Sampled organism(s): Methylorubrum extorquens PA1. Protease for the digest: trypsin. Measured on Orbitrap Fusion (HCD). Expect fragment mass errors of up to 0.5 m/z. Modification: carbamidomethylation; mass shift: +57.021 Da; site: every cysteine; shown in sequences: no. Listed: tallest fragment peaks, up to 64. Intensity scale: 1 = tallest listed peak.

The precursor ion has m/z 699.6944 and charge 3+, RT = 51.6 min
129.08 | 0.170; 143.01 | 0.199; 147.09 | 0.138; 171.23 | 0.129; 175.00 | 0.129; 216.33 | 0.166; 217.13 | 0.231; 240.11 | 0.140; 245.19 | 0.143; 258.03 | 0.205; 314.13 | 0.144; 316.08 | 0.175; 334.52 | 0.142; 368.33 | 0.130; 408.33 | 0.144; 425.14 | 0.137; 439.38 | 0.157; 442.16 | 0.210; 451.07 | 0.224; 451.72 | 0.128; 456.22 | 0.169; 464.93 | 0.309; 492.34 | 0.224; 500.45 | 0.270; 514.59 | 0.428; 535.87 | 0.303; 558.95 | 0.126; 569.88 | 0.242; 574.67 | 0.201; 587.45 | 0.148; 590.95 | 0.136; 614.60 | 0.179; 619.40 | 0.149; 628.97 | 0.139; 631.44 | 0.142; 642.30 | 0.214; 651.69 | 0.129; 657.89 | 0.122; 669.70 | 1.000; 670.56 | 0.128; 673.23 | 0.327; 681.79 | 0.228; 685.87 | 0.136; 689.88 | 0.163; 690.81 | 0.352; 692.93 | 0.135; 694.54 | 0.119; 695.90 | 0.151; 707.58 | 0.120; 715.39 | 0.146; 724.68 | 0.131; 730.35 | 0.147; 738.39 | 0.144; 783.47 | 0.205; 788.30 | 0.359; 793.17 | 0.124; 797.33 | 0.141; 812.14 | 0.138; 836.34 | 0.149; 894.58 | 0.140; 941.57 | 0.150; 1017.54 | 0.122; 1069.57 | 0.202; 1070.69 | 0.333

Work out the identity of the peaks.
514.59 → b9++
1070.69 → y9+
464.93 → b8++
535.87 → y9++
492.34 → y8++
642.30 → y11++
129.08 → y1-H2O+
216.33 → b2+
695.90 → b12++
941.57 → y16++
836.34 → y7+
715.39 → y12++
408.33 → b7++
631.44 → b11++
797.33 → b7-H2O+
894.58 → b16++
147.09 → y1+

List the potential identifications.
1) KSISHDFLVSFEDGKPYK	almost certain

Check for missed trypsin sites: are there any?
Yes, 1; the enzyme did not cut after K1.